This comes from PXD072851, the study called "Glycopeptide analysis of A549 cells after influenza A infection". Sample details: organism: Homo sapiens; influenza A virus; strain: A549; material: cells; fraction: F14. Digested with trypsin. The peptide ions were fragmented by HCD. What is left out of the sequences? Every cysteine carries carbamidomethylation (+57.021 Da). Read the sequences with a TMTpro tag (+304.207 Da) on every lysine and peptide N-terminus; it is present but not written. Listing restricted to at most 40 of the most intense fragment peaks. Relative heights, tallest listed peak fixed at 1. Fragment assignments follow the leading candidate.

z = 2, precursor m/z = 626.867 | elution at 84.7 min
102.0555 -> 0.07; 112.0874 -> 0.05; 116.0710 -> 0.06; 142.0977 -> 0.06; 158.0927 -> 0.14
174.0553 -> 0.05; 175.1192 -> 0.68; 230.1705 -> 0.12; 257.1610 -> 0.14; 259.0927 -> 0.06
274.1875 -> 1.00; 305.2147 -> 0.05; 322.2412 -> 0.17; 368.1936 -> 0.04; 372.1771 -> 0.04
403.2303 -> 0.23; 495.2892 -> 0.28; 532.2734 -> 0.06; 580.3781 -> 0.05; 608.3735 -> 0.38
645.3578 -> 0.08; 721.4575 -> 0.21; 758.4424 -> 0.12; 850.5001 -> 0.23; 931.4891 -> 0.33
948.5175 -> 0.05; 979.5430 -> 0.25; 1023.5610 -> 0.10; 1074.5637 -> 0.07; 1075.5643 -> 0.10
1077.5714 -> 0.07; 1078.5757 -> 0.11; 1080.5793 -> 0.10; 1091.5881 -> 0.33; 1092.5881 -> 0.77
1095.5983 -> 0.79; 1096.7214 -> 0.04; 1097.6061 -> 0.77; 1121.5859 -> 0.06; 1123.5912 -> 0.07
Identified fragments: imm. E (102.0555), imm. R-NH3 (112.0874), y1-NH3 (158.0927), y1 (175.1192), y2-NH3 (257.1610), internal EE (259.0927), y2 (274.1875), cleaved tag (305.2147), internal IEE (372.1771), y3 (403.2303), b1 (495.2892), y4 (532.2734), a2 (580.3781), b2 (608.3735), y5 (645.3578), b3 (721.4575), y6 (758.4424), b4 (850.5001), b5 (979.5430)
Proposed sequence: W(+3.99)LIEEVR (90%)
Molecular formula: C51[13C]7H94N12[15N]2O16
Calculated mass: 1251.7148 Da
Explained intensity: 49%
Bonds covered: 6 of 6
Precursor neutral mass: 1251.719 Da
Order not shown by the fragments: none